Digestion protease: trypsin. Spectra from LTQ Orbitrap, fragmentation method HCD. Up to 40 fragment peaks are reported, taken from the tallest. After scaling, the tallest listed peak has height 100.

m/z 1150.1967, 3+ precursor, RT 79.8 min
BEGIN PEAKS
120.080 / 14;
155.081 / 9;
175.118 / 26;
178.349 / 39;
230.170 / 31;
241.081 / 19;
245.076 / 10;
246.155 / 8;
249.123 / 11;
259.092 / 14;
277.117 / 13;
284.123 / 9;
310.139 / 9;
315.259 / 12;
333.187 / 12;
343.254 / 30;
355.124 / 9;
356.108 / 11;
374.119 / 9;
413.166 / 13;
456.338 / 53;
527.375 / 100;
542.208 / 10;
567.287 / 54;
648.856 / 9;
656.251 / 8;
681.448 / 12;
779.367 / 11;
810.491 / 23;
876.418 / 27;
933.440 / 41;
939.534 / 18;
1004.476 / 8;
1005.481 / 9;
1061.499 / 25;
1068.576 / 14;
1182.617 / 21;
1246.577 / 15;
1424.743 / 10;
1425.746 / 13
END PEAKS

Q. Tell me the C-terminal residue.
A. R (arginine).

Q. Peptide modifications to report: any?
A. Yes, the following: a TMT 6/10/11-plex tag on the N-terminus.

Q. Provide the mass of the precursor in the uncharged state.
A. 3447.568 Da, found by subtracting 1.00728 from the m/z and multiplying the difference by 3.

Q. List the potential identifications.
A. [TMT6plex]-ILAPGEEENLEFEEDEEGGAGAGPPDSFSAR [very high, 99%]

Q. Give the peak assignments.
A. y1 (175.118); y2 (246.155); y3 (333.187); y5 (567.287); y7 (779.367); y8 (876.418); y9 (933.440); y10 (1004.476); y11 (1061.499); y14 (1246.577); b1 (343.254); b2 (456.338); b3 (527.375); b5 (681.448); b6 (810.491); b7 (939.534); b8 (1068.576); b9 (1182.617); b11 (1424.743); a1 (315.259); int PG (155.081); int EE-H2O (241.081); int ED (245.076); int EF-CO (249.123); int EE (259.092); int EF (277.117); int PGE (284.123); int PPD (310.139); int EED-H2O (356.108); int EED (374.119); int PGEE (413.166); int PGEEE (542.208); int PGEEEN (656.251); imm F (120.080); intact tag (230.170); y10+i (1005.481); b11+i (1425.746)

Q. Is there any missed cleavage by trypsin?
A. No missed cleavages.

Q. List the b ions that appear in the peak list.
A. b1, b2, b3, b5, b6, b7, b8, b9 and b11.

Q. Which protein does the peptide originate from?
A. Axin interactor, dorsalization-associated protein (Aida, Q8C4Q6, Mus musculus), residues 120 to 150.

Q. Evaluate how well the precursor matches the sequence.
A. Computed m/z 1150.2004, giving -3.2 ppm error.